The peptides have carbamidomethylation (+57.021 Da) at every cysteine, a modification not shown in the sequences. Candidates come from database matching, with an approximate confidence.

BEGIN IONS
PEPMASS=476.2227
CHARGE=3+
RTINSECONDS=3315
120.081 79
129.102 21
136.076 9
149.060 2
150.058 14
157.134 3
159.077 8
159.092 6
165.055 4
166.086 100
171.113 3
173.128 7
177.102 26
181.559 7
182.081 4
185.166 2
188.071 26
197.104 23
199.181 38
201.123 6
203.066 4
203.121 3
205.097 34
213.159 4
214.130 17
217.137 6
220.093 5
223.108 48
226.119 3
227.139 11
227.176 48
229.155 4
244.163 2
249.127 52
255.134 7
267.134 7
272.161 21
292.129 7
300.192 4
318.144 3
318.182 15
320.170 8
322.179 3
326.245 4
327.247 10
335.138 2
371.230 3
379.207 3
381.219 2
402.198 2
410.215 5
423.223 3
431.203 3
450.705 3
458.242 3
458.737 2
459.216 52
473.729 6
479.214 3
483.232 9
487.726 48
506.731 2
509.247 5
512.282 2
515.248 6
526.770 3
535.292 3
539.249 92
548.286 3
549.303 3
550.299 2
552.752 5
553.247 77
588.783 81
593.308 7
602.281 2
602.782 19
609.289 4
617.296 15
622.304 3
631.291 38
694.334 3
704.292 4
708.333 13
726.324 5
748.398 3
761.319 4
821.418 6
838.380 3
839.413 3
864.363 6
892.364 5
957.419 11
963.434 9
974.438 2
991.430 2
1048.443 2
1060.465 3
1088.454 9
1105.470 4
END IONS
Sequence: GRPGDRYDGMVGF
How sure: very strong, 99%
Elemental formula: C61H91N19O19S
Calculated mass: 1425.6459 Da
Error: +0.2 ppm
Bond coverage: 8 of 12
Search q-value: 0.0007
Source protein: Heterogeneous nuclear ribonucleoprotein K (HNRNPK, P61978)
Residues: 327-339
Measured neutral mass: 1425.646 Da
Fragment ions: 120.081 -> immonium F | 136.076 -> immonium Y | 166.086 -> y(1) | 197.104 -> b(2)-NH3 | 205.097 -> y(2)-H2O | 214.130 -> b(2) | 223.108 -> y(2) | 320.170 -> b(6)++ | 322.179 -> y(3) | 450.705 -> b(8)-NH3++ | 459.216 -> b(8)++ | 479.214 -> b(9)-NH3++ | 483.232 -> b(5) | 487.726 -> b(9)++ | 553.247 -> b(10)++ | 602.782 -> b(11)++ | 622.304 -> b(6)-NH3 | 631.291 -> b(12)++ | 957.419 -> b(9)-NH3 | 974.438 -> b(9) | 1088.454 -> b(10)-NH3

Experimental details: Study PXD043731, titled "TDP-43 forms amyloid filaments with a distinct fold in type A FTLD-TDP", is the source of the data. The biological source of the sample is Homo sapiens. Protease for the digest: chymotrypsin. MS instrument: Orbitrap Eclipse | fragmentation: HCD.